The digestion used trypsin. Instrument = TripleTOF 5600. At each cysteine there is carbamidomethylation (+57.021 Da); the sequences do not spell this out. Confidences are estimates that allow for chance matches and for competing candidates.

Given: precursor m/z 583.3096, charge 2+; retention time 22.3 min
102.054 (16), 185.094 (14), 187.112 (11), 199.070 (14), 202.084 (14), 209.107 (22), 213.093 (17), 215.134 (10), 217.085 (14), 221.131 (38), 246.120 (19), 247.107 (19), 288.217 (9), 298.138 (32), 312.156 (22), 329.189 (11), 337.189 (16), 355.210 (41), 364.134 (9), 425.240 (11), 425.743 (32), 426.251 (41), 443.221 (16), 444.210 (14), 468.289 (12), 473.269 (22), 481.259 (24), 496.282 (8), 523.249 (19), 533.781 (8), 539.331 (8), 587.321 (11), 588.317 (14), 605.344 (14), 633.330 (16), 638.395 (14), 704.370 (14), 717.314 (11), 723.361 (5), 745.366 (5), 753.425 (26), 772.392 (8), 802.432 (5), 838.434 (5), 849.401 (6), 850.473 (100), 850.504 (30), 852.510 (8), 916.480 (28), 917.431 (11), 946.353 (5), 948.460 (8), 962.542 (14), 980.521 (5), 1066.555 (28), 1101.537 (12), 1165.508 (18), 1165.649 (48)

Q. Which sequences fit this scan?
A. {"VSEPDVLAHAK": 0.99}

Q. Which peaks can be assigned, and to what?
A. 102.054 (imm. E); 298.138 (b3-18); 312.156 (internal PDV); 355.210 (y3); 425.240 (internal PDVL); 425.743 (y8^2); 426.251 (y4); 481.259 (y9-18^2); 533.781 (y10^2); 539.331 (y5); 638.395 (y6); 753.425 (y7); 850.473 (y8); 1066.555 (y10)

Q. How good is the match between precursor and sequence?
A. The theoretical m/z is 583.3142, which gives an error of -7.9 ppm.

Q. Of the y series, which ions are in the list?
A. y3, y4, y5, y6, y7, y8 and y10.

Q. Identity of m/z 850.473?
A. That peak, m/z 850.473, is y8: the last 8 residues (PDVLAHAK), charge 1+.

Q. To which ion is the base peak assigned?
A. Ion y8 is the peak at m/z 850.473: the last 8 residues (PDVLAHAK), charge 1+.